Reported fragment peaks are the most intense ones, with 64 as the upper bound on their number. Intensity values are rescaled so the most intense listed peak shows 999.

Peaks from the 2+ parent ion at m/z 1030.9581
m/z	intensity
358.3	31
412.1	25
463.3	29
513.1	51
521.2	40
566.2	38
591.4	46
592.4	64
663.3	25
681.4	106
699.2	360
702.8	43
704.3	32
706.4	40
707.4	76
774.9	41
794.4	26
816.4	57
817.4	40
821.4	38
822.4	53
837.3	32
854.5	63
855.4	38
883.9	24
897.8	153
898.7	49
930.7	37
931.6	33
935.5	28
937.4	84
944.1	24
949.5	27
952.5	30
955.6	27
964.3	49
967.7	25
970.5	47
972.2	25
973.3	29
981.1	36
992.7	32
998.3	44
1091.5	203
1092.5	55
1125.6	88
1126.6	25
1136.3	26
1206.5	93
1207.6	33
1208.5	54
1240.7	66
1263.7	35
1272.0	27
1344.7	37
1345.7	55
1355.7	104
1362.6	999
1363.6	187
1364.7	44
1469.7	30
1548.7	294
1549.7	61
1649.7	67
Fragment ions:
1362.6	b(11)
699.2	y(5)
1548.7	b(12)
1091.5	b(8)
1363.6	b(11) 13C
1355.7	y(12)
1206.5	b(9)
1649.7	b(13)
592.4	b(3)
1549.7	b(12) 13C
1092.5	b(8) 13C
1345.7	b(11)-NH3
513.1	y(4)
970.5	y(8)
706.4	b(4)
521.2	b(2)
821.4	b(5)
1344.7	b(11)-H2O
1263.7	b(10)
1207.6	b(9) 13C
837.3	y(7)-H2O
358.3	b(1)
1469.7	y(13)
935.5	b(6)
412.1	y(3)
First choice: (+229.16)-QYANDNGVDGVWTYDD (confident)
Formula: C87[13C]4H126N21[15N]O33
Monoisotopic mass: 2059.8962 Da
Error: +2.6 ppm
Intensity explained: 63%
From protein: Immunoglobulin G-binding protein G (spg, P06654)
Position in protein: 328-343
Protein's organism: Streptococcus sp.

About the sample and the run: Source organism: Homo sapiens. KDM4C chromatin immunoprecipitation on magnetic beads, on-bead trypsin digestion, C18 cleanup, TMT-10plex labelling, high-pH reversed-phase fractionation, Dionex Ultimate 3000 UHPLC with LTQ Orbitrap Velos. Conditions of this sample: extract: KDM4C chromatin immunoprecipitation (RIME). Cleavage enzyme: trypsin. The peptide ions were fragmented by CID; the mass spectrometer was LTQ Orbitrap Velos. Low-resolution MS/MS; allow 0.5 m/z on fragment masses.